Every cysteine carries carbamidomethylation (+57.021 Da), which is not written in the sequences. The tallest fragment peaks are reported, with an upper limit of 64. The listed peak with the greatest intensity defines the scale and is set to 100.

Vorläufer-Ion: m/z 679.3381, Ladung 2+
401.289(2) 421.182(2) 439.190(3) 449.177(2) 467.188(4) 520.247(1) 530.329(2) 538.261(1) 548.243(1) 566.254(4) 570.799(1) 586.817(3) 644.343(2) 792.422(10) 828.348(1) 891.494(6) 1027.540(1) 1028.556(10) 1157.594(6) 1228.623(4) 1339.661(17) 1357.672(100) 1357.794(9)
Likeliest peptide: EAEHVFDELLR
Assignment confidence: 0.99
Alternative assignments: none
Calculated monoisotopic mass: 1356.6674 Da; Error: -4.2 ppm; Intensity explained: 81%; Bonds covered: 7 of 10; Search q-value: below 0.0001; Protein match: Uncharacterized protein (Amuc_2133, B2UPR4); Measured neutral mass: 1356.662 Da
Fragment annotation: 1357.672 prec, 1028.556 y8, 792.422 y6, 891.494 y7, 1157.594 y9, 467.188 b4, 1228.623 y10, 566.254 b5, 439.190 a4, 449.177 b4-H2O, 401.289 y3, 530.329 y4, 538.261 a5, 828.348 b7, 548.243 b5-H2O

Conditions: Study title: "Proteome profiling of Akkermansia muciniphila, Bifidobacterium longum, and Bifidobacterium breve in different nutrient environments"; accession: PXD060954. Species sampled: Akkermansia muciniphila ATCC BAA-835. enzyme=trypsin. What were the spectra measured on? timsTOF Pro.